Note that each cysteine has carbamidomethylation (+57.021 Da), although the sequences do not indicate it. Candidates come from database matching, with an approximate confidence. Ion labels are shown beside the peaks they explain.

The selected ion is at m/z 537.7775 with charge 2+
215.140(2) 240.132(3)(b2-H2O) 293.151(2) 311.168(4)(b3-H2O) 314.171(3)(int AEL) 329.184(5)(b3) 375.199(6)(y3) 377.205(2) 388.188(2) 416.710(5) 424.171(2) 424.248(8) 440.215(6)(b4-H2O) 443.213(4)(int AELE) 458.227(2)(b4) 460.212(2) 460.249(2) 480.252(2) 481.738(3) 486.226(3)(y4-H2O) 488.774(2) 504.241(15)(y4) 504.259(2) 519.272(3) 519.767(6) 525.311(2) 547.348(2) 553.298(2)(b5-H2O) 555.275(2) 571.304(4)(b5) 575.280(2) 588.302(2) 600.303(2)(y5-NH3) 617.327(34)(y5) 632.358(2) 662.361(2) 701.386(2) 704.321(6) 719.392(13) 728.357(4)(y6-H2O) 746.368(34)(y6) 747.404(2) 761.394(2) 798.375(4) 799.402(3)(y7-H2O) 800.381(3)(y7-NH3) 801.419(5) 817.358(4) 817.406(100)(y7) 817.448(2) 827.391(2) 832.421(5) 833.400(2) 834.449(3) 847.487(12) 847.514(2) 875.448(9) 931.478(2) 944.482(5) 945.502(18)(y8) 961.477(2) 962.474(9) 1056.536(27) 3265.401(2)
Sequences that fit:
#1 EKAELEAER [confident]
Modified residues: none | Chemical formula: C44H75N13O18 | Monoisotopic mass: 1073.5353 Da | Matched intensity: 59% | Bond coverage: 6 of 8 | Observed mass: 1073.540 Da | Stretches of unproven order: A7-R9

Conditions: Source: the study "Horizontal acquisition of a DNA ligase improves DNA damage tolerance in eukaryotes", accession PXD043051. Sample origin: Adineta vaga. Bdelloid rotifer Adineta vaga was exposed to X-ray radiation and its soluble proteome was compared with non-irradiated animals at several times after irradiation. The aim was to find proteins induced by ionizing radiation, such as a horizontally acquired DNA ligase. Recorded for this sample: material: whole animal soluble protein extract. The protein sample was treated with trypsin for digestion. Spectra from timsTOF Pro.